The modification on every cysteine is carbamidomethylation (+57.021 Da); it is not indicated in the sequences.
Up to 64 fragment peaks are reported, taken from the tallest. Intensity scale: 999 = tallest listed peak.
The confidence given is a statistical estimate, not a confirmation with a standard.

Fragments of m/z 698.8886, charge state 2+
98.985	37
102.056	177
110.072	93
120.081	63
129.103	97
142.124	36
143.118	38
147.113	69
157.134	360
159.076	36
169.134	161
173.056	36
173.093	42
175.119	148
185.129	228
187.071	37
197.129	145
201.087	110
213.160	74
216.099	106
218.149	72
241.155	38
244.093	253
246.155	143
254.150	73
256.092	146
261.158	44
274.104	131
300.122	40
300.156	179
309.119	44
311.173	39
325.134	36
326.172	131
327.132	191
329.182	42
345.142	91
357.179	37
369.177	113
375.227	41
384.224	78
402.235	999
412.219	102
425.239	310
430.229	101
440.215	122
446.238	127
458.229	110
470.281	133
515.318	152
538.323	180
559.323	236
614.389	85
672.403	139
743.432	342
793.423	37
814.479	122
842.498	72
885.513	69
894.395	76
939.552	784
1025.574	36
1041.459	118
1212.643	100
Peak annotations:
| m/z | ion |
|---|---|
| 402.235 | y4 |
| 939.552 | y9 |
| 157.134 | a2 |
| 743.432 | y7 |
| 425.239 | PVEV internal |
| 244.093 | ADG internal |
| 185.129 | b2 |
| 538.323 | PVEVI internal |
| 300.156 | b3 |
| 102.056 | imm(E) |
| 169.134 | PV-CO internal |
| 515.318 | y5 |
| 256.092 | DGT-H2O internal |
| 197.129 | PV internal |
| 470.281 | y9++ |
| 274.104 | DGT internal |
| 326.172 | PVE internal |
| 440.215 | b5-H2O |
| 458.229 | b5 |
| 430.229 | a5 |
| 1212.643 | y12 |
| 129.103 | y1-H2O |
| 345.142 | ADGT internal |
| 614.389 | y6 |
| 384.224 | y4-H2O |
| 213.160 | VI internal |
| 218.149 | y2 |
| 842.498 | y8 |
| 147.113 | y1 |
| 329.182 | a4 |
| 357.179 | b4 |
| 187.071 | AD internal |
| 159.076 | GT internal |
| 173.056 | DG internal |
Candidate peptides: {"LADGTPVEVIPSAK": 0.99}
Modifications: none | Calculated monoisotopic mass: 1395.7609 Da | Precursor error: +1.2 ppm | Explained intensity: 71% | Bond coverage: 11 of 13 | Protein: Leucine--tRNA ligase (leuS, A1B5Q5) | Protein positions: 608-621 | Measured neutral mass: 1395.763 Da

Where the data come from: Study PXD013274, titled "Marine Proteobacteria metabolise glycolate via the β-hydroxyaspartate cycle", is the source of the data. The origin of the sample is Paracoccus denitrificans PD1222. The sample: strain: PD1222; material: cells; time: mid-exponential phase; extract: SDS lysate, tryptic peptides (SP3). Enzyme: trypsin. The mass spectrometer was Q Exactive.